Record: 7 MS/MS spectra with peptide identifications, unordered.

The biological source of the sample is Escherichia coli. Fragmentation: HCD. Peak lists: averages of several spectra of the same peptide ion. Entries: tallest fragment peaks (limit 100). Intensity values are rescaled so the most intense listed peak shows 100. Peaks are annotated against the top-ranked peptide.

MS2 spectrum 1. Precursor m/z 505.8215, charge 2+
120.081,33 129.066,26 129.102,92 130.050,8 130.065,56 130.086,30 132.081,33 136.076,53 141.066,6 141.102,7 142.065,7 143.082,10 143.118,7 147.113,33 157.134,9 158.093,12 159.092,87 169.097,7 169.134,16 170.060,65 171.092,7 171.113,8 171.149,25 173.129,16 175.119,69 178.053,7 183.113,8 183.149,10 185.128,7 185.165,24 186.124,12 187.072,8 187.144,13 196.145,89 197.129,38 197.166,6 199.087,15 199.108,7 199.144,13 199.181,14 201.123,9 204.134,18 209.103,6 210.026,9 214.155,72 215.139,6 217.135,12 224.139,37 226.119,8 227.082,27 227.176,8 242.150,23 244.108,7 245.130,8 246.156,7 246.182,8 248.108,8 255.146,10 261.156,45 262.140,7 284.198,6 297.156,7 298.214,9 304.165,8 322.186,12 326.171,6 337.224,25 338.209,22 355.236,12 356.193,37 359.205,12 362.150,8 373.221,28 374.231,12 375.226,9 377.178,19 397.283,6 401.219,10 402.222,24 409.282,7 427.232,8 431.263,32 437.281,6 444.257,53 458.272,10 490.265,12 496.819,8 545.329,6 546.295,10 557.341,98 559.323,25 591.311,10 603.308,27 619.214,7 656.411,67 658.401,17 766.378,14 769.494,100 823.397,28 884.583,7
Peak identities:
175.119	y1 +R
373.221	y3 +PT
444.257	y4 +A
557.341	y5 +L
656.411	y6 +V
769.494	y7 +L
242.150	b2 +QI
355.236	b3 +L
158.093	y1-NH3
356.193	y3-NH3
427.232	y4-NH3
224.139	b2-H2O
337.224	b3-H2O
338.209	b3-NH3
437.281	b4-NH3
214.155	a2
496.819	prec-H2O^2+
284.198	int VLA
397.283	int LVLA
Top hit: QILVLAPTR, secure, 99%
PTMs: none | Backbone bonds with an ion: 6 of 8

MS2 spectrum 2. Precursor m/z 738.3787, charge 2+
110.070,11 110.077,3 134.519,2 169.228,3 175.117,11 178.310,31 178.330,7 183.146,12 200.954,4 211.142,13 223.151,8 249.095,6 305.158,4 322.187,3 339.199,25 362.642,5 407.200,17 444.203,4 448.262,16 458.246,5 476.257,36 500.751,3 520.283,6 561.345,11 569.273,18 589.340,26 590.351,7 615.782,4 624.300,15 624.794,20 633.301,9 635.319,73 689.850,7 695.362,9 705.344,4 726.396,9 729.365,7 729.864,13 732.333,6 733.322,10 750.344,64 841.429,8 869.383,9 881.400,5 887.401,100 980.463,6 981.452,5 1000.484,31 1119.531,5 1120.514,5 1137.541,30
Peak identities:
175.117	y1 +R
322.187	y2 +F
635.319	y6
750.344	y7 +N(+0.98)
887.401	y8 +H
444.203	y8^2+
1000.484	y9 +I
1137.541	y10 +H
569.273	y10^2+
633.301	y11^2+ +Q
689.850	y12^2+ +L
211.142	b2 +PL
339.199	b3 +Q
476.257	b4 +H
589.340	b5 +I
726.396	b6 +H
841.429	b7 +N(+0.98)
305.158	y2-NH3
733.322	y7-NH3
1120.514	y10-NH3
624.794	y11-NH3^2+
458.246	b4-H2O
183.146	a2
448.262	a4
561.345	a5
729.365	prec-H2O^2+
729.864	prec-NH3^2+
110.070	Imm-H
590.351	b5 M+1
Top hit: PLQHIHN(+0.98)GQGAFR, secure, 99%
PTMs: deamidation on N7 | Backbone bonds with an ion: 9 of 12

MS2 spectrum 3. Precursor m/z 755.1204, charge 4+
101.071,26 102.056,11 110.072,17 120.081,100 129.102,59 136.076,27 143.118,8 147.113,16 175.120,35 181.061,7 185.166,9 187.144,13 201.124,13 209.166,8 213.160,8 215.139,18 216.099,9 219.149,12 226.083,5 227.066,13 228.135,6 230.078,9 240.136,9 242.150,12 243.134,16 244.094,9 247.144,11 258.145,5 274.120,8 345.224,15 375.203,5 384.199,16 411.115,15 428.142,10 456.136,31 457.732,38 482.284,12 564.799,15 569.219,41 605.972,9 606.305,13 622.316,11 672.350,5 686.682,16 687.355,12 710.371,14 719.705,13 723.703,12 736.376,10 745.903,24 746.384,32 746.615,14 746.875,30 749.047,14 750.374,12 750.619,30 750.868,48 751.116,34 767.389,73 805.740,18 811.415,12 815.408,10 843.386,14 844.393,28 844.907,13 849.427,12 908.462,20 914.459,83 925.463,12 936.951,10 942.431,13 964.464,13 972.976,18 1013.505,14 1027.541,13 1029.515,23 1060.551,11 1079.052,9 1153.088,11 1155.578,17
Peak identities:
175.120	y1 +R
345.224	y3 +GL
482.284	y4 +H
710.371	y6 +NN
767.389	y7 +G
384.199	y7^2+
914.459	y8 +F
457.732	y8^2+
1027.541	y9 +L
564.799	y10^2+ +T
622.316	y11^2+ +D
736.376	y13^2+ +DL
908.462	y16^2+ +KTD
605.972	y16^3+
972.976	y17^2+ +E
1029.515	y18^2+ +I
686.682	y18^3+
1079.052	y19^2+ +V
719.705	y19^3+
811.415	y21^3+ +QF
925.463	y24^3+ +DNL
244.094	b2 +QD
750.374	y7-NH3
964.464	y17-NH3^2+
226.083	b2-H2O
227.066	b2-NH3
456.136	b4-NH3
569.219	b5-NH3
942.431	b8-H2O
101.071	a1
216.099	a2
750.619	prec-H2O^4+
750.868	prec-NH3^4+
185.166	int VI-CO
187.144	int TL-CO
213.160	int VI
215.139	int TL
219.149	int FV-CO
228.135	int NL
230.078	int DN
240.136	int EK-H2O
242.150	int LQ
243.134	int IE
247.144	int FV
258.145	int EK
375.203	int QFV
102.056	Imm-E
110.072	Imm-H
120.081	Imm-F
606.305	y16^3+ M+1
751.116	prec-NH3^4+ M+1
Top hit: QDDNLQFVIEKTDDLDTLFGNNHGLR, secure, 99%
PTMs: none | Backbone bonds with an ion: 16 of 25

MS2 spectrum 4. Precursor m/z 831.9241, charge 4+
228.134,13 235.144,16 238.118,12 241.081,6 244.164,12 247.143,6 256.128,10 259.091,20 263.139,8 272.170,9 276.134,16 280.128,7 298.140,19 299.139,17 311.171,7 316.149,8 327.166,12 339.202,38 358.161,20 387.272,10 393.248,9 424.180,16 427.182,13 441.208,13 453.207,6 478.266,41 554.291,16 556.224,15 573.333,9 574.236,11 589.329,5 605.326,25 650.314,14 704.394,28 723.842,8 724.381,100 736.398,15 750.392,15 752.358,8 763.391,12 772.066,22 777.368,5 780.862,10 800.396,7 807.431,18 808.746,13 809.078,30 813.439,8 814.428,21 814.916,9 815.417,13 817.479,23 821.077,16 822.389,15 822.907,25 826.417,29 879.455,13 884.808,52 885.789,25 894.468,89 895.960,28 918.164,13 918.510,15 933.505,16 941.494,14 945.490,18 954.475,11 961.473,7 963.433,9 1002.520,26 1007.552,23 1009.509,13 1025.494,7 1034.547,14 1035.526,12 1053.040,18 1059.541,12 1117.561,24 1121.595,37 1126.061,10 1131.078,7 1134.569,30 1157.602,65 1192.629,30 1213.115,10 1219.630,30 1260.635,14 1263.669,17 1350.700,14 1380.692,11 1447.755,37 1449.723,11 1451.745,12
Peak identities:
387.272	y3 +IVR
573.333	y5 +AD
736.398	y6 +Y
807.431	y7 +A
894.468	y8 +S
1007.552	y9 +I
1121.595	y10 +N
1192.629	y11 +A
1263.669	y12 +A
1350.700	y13 +S
724.381	y14^2+ +P
427.182	b4
238.118	int PSA-H2O
256.128	int PSA
276.134	int GFA
298.140	int LDS-H2O
316.149	int LDS
327.166	int PSAA
441.208	int PSAAN
554.291	int PSAANI
Top hit: Q(-17.03)LDSVGGFAYLAELSKNTPSAANISAYADIVR, probable, 90%
PTMs: cyclisation to pyroglutamate on Q1 | Backbone bonds with an ion: 12 of 31

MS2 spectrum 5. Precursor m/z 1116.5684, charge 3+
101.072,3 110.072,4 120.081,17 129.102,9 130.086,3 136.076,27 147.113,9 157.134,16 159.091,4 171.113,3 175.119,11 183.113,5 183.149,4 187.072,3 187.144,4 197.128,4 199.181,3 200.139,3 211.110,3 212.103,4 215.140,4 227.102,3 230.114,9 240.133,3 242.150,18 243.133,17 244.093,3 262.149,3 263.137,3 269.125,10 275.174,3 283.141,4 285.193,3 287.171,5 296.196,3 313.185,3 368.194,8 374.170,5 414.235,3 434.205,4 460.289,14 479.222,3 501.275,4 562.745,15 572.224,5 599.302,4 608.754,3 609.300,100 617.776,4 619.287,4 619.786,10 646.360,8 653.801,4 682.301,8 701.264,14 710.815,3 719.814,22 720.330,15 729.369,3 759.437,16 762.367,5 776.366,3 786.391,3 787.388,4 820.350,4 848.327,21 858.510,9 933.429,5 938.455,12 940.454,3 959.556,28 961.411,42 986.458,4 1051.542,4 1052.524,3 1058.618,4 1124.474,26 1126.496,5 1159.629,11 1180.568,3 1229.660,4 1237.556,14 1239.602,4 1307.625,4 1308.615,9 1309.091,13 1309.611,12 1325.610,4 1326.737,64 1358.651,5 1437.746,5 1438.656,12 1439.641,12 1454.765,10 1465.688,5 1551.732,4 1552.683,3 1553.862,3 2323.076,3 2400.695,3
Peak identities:
175.119	y1 +R
460.289	y4 +TAI
646.360	y6 +AD
759.437	y7 +L
858.510	y8 +V
959.556	y9 +T
1058.618	y10 +V
572.224	b5
701.264	b6 +E
848.327	b7 +F
961.411	b8 +I
1124.474	b9 +Y
562.745	b9^2+
1237.556	b10 +L
619.287	b10^2+
1438.656	b13 +SGG
719.814	b13^2+
1551.732	b14 +I
776.366	b14^2+
1437.746	y14-H2O
653.801	b11-H2O^2+
682.301	b12-H2O^2+
710.815	b13-H2O^2+
938.455	b17-NH3^2+
820.350	a7
933.429	a8
283.141	int QPG
101.072	Imm-Q
110.072	Imm-H
120.081	Imm-F
136.076	Imm-Y
1439.641	b13 M+1
Top hit: Q(-17.03)HGHEEFIYLSGGILEVQPGN(+0.98)VTVLADTAIR, probable, 85%; alternatively Q(-17.03)HGHEEFIYLSGGILEVQ(+0.98)PGNVTVLADTAIR, outside chance, 15%
PTMs: cyclisation to pyroglutamate on Q1 and deamidation on N21 | Backbone bonds with an ion: 15 of 30

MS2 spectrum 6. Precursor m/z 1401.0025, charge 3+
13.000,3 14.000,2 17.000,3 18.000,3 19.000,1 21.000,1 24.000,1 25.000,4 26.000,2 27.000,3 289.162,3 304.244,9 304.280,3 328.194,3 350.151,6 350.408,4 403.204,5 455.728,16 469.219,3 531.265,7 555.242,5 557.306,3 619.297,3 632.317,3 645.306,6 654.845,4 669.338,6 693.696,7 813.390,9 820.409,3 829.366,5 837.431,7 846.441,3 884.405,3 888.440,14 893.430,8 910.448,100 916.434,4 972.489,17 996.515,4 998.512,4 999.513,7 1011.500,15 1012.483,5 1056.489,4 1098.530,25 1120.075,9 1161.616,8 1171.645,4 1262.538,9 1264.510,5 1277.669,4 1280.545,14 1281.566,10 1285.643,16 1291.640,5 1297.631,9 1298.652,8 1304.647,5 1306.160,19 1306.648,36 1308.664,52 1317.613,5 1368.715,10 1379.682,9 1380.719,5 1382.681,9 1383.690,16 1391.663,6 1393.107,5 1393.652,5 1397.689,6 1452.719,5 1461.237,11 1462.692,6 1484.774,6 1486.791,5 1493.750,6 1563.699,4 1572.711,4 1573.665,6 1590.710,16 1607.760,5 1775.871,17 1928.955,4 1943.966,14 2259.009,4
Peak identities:
289.162	y2 +NR
403.204	y3 +N
531.265	y4 +Q
645.306	y5 +N
813.390	y7 +PA
910.448	y8 +P
455.728	y8^2+
1011.500	y9 +T
1098.530	y10 +S
1308.664	y12 +PI
654.845	y12^2+
1379.682	y13 +A
1493.750	y14 +N
1775.871	y17 +PAN
888.440	y17^2+
1943.966	y19 +PA
972.489	y19^2+
1306.160	y26^2+
1461.237	y30^2+
829.366	b7
1280.545	b12
1590.710	b16
893.430	y8-NH3
1291.640	y12-NH3
1297.631	y26-NH3^2+
1452.719	y30-NH3^2+
555.242	b5-NH3
1262.538	b12-H2O
1572.711	b16-H2O
1573.665	b16-NH3
328.194	a3
1281.566	b12 M+1
1306.648	y26^2+ M+1
Top hit: QLNESEQSGSGYPGGVPGALSNQPAPANNAPISTPPANQNNR, probable, 90%
PTMs: none | Backbone bonds with an ion: 16 of 41

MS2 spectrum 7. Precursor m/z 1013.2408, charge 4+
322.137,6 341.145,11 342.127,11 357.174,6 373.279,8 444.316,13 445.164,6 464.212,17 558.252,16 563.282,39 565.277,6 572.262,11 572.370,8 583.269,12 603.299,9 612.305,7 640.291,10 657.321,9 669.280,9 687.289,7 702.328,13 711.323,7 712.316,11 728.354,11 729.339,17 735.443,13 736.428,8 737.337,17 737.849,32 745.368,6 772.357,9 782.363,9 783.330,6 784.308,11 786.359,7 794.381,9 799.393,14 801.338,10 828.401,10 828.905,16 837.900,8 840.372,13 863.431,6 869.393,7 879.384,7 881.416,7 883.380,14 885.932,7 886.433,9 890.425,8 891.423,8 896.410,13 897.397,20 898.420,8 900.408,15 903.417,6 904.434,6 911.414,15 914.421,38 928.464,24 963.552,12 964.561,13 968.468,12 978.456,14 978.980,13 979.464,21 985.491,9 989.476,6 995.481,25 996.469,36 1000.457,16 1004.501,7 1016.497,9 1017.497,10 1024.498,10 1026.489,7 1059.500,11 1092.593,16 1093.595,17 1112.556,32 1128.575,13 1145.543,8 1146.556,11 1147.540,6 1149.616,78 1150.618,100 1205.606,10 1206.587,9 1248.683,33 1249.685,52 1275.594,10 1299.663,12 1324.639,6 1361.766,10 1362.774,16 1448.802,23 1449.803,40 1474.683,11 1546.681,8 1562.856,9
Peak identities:
603.299	y5
928.464	y8 +PLD
1059.500	y9 +M
1546.681	y14
978.980	y18^2+
1112.556	y21^2+ +PGL
1205.606	y22^2+ +W
1017.497	y28^3+
612.305	b5
772.357	b6 +C(+57.02)
1000.457	b8 +DL
Top hit: PNITWC(+57.02)DLPEDVSLWPGLPLSLSGDEVMPLDYHAGR, probable, 90%
PTMs: carbamidomethylation on C6 | Backbone bonds with an ion: 10 of 35